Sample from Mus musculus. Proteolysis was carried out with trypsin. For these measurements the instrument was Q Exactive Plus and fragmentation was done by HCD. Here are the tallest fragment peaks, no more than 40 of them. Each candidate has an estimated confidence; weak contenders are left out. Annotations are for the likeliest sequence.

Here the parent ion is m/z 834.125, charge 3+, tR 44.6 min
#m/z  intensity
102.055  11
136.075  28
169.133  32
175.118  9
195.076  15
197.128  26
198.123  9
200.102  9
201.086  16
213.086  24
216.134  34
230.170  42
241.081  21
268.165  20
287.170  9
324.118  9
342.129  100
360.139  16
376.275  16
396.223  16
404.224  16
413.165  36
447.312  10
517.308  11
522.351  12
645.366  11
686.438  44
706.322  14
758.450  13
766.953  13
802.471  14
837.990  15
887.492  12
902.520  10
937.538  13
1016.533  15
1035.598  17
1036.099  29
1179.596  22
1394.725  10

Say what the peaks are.
376.275 [y1] | 447.312 [y2] | 686.438 [y5] | 522.351 [y6^2] | 766.953 [y11^2] | 802.471 [y12^2] | 837.990 [y13^2] | 937.538 [y15^2] | 1035.598 [y17^2] | 360.139 [b3] | 241.081 [b2-H2O] | 342.129 [b3-H2O] | 413.165 [b4-H2O] | 102.055 [a1] | 169.133 [int(PV-CO)] | 197.128 [int(PV)] | 200.102 [int(AQ)] | 268.165 [int(APV)] | 396.223 [int(PVAQ)] | 230.170 [whole tag] | 1036.099 [y17^2 isotope]

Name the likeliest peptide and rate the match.
  [+42.0106]-SETAPVAQAASTATEK[+229.1629]PAAAK[+229.1629] (secure, 99%)

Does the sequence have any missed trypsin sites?
No site was missed.

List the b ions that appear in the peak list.
b3.